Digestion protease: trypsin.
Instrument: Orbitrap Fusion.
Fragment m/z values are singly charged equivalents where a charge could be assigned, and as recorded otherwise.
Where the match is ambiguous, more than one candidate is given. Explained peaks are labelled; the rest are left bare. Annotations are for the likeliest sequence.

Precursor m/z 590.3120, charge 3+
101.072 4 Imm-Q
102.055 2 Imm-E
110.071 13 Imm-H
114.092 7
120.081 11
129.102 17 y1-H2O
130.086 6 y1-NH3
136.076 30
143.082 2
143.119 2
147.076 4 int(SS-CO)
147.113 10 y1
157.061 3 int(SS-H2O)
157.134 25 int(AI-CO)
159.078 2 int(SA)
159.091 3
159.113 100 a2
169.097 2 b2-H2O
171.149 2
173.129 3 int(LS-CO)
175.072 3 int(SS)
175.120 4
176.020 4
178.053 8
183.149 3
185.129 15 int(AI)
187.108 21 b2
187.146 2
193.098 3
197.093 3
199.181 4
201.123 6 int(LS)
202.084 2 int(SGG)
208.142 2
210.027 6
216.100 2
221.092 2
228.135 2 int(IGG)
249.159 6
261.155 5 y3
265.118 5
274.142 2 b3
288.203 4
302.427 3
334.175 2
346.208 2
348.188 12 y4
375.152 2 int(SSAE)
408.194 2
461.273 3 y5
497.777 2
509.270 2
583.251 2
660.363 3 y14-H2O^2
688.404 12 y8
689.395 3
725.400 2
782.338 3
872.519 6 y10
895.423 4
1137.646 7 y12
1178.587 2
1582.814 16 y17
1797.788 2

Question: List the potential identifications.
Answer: SVSSAEAHQAIGGLLSGGK
Posterior probability: 99%

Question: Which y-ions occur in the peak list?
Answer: y1, y3, y4, y5, y8, y10, y12 and y17.

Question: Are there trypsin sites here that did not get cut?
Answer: No missed cleavages.

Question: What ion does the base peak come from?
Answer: You are looking at a2 at m/z 159.113, which corresponds to the first 2 residues (SV), charge 1+, minus CO.

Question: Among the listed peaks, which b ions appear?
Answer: b2 and b3.